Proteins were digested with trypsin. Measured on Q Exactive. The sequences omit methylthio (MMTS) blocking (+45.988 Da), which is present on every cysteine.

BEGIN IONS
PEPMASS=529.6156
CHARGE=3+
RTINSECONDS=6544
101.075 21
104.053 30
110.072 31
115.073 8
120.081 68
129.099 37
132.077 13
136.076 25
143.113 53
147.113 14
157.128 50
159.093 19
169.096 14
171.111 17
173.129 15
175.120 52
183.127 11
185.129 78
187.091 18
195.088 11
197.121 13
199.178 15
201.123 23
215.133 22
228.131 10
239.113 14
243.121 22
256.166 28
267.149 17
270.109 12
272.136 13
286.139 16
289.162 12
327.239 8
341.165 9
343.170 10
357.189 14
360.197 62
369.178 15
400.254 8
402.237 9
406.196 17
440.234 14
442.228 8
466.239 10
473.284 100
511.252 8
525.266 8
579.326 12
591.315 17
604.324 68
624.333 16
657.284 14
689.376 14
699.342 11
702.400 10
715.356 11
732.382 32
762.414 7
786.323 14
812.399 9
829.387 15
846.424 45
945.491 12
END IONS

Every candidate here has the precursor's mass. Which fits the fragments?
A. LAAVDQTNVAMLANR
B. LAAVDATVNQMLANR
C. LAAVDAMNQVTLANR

Option: B; peptide: LAAVDATVNQMLANR. How many b and y ions does each candidate match? 7 for A, 10 for B and 6 for C.

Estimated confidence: 99%
Annotated peaks: {"175.120": "y1+ +R", "289.162": "y2+ +N", "360.197": "y3+ +A", "473.284": "y4+ +L", "604.324": "y5+ +M", "732.382": "y6+ +Q", "846.424": "y7+ +N", "945.491": "y8+ +V", "185.129": "b2+ +LA", "256.166": "b3+ +A", "272.136": "y2-NH3+", "343.170": "y3-NH3+", "715.356": "y6-NH3+", "624.333": "b7-H2O+", "173.129": "internal TV-CO", "201.123": "internal TV", "286.139": "internal AVD", "104.053": "Imm-M"}